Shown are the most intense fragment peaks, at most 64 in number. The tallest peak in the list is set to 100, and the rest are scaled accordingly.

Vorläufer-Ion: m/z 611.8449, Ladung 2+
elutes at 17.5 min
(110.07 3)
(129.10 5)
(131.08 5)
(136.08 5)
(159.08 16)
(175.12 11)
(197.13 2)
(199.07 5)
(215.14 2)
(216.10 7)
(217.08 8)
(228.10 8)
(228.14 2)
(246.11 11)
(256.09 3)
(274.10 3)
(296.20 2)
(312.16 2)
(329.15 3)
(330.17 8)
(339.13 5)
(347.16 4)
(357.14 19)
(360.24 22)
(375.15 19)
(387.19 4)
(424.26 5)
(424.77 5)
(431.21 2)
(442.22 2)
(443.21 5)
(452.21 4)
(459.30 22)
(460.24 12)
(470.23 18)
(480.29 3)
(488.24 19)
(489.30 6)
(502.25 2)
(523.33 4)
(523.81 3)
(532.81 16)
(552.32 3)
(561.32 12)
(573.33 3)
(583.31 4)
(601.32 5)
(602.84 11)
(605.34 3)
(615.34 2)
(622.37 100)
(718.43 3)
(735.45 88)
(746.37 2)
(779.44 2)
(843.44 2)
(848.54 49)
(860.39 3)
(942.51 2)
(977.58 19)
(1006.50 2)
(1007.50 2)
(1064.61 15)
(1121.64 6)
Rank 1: TGSELIYVGKR
Probability: 0.99
Monoisotopic mass: 1221.6717 Da | Share of listed intensity explained: 88% | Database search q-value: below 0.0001 | Taxon: Methanococcus maripaludis | Precursor neutral mass: 1221.675 Da
Peaks accounted for: 131.08 (a2) | 136.08 (Y immonium) | 159.08 (b2) | 175.12 (y1) | 199.07 (internal-SE-H2O) | 217.08 (internal-SE) | 228.10 (b3-H2O) | 246.11 (b3) | 256.09 (internal-GSE-H2O) | 274.10 (internal-GSE) | 312.16 (internal-SEL-H2O) | 330.17 (internal-SEL) | 347.16 (a4) | 357.14 (b4-H2O) | 360.24 (y3) | 375.15 (b4) | 387.19 (internal-GSEL) | 424.77 (y7++) | 459.30 (y4) | 460.24 (a5) | 470.23 (b5-H2O) | 480.29 (y8-H2O++) | 488.24 (b5) | 523.81 (y9-H2O++) | 532.81 (y9++) | 552.32 (y10-H2O++) | 561.32 (y10++) | 573.33 (a6) | 583.31 (b6-H2O) | 601.32 (b6) | 602.84 (parent-H2O++) | 605.34 (y5-NH3) | 622.37 (y5) | 718.43 (y6-NH3) | 735.45 (y6) | 746.37 (b7-H2O) | 848.54 (y7) | 977.58 (y8) | 1064.61 (y9) | 1121.64 (y10)

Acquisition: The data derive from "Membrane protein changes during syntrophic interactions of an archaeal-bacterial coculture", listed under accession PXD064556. Species listed for the study: Nitratidesulfovibrio vulgaris str. Hildenborough and Methanococcus maripaludis S2. Recorded for this sample: treatment: monoculture; material: whole cells; medium: CCMA medium, anaerobic, 37 °C; time: stationary phase. enzyme=trypsin. The instrument in this experiment was Orbitrap Exploris 480; ions were fragmented by HCD.